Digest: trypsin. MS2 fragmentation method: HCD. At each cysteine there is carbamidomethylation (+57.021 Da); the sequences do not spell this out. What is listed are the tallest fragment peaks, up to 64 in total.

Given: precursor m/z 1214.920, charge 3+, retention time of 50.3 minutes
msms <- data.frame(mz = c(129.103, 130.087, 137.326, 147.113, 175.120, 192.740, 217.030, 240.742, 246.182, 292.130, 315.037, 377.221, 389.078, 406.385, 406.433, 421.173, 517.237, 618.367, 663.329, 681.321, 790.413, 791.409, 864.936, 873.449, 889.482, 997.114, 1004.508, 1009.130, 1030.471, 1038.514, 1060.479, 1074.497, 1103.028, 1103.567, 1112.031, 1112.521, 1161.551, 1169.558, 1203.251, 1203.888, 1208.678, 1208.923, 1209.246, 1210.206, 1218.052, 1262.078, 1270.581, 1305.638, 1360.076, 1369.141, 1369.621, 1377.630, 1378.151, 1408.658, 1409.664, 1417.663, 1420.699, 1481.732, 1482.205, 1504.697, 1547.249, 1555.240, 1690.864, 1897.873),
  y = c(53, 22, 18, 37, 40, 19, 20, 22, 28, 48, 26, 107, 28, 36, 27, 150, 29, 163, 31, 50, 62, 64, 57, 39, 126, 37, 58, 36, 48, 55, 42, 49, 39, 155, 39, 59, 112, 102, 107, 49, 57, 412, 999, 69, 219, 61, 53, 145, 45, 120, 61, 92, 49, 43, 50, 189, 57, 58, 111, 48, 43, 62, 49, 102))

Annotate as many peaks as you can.
| m/z | ion |
|---|---|
| 129.103 | y1-18 |
| 130.087 | y1-17 |
| 147.113 | y1 |
| 246.182 | y2 |
| 292.130 | b2 |
| 377.221 | y3 |
| 421.173 | b3 |
| 517.237 | b4-17 |
| 618.367 | y5 |
| 681.321 | b5 |
| 790.413 | y7 |
| 791.409 | b6-18 |
| 864.936 | b15-17(2+) |
| 873.449 | b15(2+) |
| 889.482 | y8 |
| 1004.508 | y9 |
| 1038.514 | b18(2+) |
| 1103.028 | b19-18(2+) |
| 1103.567 | y10 |
| 1112.031 | b19(2+) |
| 1169.558 | b20(2+) |
| 1208.678 | b10 |
| 1208.923 | precursor-18(3+) |
| 1209.246 | precursor-17(3+) |
| 1218.052 | y22(2+) |
| 1262.078 | b22-17(2+) |
| 1270.581 | b22(2+) |
| 1305.638 | y12 |
| 1369.141 | b24-17(2+) |
| 1377.630 | b24(2+) |
| 1408.658 | y26-18(2+) |
| 1417.663 | y26(2+) |
| 1481.732 | y27(2+) |
| 1504.697 | b27-17(2+) |
| 1555.240 | y28(2+) |
| 1897.873 | y17 |

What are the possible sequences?
QYEIFKGTLKPDSTHSNEFDSDVDVGDLQMVK (confidence 0.99)

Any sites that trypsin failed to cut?
The enzyme failed to cut after K6, giving a count of 1.

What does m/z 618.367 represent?
Ion y5 is the peak at m/z 618.367: the last 5 residues (LQMVK), charge 1+.

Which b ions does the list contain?
b2, b3, b5, b10, b15, b18, b19, b20, b22 and b24.